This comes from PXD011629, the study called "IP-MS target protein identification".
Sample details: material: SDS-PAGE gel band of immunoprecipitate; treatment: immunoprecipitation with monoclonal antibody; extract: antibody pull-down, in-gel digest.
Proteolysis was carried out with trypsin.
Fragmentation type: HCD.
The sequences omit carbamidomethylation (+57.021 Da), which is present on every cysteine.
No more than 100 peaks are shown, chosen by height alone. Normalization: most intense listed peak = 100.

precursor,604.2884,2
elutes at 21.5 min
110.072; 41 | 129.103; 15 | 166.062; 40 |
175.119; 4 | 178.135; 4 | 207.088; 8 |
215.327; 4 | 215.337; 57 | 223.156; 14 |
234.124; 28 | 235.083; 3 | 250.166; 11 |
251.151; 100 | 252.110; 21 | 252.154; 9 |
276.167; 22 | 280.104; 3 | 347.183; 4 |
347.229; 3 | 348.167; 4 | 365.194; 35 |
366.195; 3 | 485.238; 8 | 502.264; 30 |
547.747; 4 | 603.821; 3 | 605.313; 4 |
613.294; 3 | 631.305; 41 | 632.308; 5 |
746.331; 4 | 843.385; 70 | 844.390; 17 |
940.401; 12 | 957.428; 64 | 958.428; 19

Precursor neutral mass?
Result 1206.562 Da; calc: (m/z − 1.00728) × 2.

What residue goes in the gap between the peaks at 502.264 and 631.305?
That is a gap of 129.041, so it matches glutamate (E) (residue mass 129.043).

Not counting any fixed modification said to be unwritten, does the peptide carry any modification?
Negative.

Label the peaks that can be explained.
175.119	y1
276.167	y2
502.264	y4
631.305	y5
746.331	y6
843.385	y7
957.428	y8
547.747	y9^2
251.151	b2
365.194	b3
485.238	y4-17
613.294	y5-18
940.401	y8-17
347.183	b3-18
348.167	b3-17
223.156	a2
252.110	internal HN
110.072	imm. H
252.154	b2 isotope
366.195	b3 isotope
632.308	y5 isotope
844.390	y7 isotope
958.428	y8 isotope

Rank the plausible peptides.
IHNPDEPETR (almost certain, 99%)

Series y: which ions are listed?
y1, y2, y4, y5, y6, y7, y8 and y9.

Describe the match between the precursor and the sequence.
Calculated m/z: 604.2887; error: -0.6 ppm.

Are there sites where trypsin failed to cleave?
No, none.

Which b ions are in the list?
b2 and b3.